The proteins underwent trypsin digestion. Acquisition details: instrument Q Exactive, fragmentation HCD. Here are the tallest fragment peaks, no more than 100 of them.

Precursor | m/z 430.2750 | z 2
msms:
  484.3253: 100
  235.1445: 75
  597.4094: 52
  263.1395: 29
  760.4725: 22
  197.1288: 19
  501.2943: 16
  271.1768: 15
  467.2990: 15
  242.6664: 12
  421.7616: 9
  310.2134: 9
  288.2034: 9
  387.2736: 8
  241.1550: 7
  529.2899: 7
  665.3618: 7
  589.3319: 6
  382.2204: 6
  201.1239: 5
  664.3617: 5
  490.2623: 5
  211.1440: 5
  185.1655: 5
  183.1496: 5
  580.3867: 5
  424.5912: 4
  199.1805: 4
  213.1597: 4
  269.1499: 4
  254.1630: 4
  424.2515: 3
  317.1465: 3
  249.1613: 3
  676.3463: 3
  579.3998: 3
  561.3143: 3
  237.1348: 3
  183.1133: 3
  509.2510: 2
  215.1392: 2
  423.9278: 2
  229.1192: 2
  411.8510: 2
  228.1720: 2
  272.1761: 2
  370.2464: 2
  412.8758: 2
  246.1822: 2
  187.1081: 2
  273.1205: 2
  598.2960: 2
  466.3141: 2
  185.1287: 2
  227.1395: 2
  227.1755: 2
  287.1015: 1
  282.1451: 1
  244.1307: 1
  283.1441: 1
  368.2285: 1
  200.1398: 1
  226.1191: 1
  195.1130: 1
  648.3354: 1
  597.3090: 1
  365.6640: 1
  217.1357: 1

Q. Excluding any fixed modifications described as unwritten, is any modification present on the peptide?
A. None to report.

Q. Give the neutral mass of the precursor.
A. It is 858.535 Da, since (m/z − 1.00728) × 2 gives that value.

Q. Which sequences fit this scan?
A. VYLPVIR, 99%

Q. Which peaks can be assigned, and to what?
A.
- 183.1496: LP-CO internal
- 185.1655: VI-CO internal
- 197.1288: PV internal
- 211.1440: LP internal
- 213.1597: VI internal
- 235.1445: a2
- 242.6664: y4 2+
- 263.1395: b2
- 271.1768: y2-NH3
- 288.2034: y2
- 310.2134: LPV internal
- 370.2464: y3-NH3
- 387.2736: y3
- 421.7616: prec-NH3 2+
- 466.3141: y4-H2O
- 467.2990: y4-NH3
- 484.3253: y4
- 580.3867: y5-NH3
- 597.4094: y5
- 760.4725: y6

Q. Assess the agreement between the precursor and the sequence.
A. The theoretical m/z is 430.2736, which gives an error of +3.2 ppm.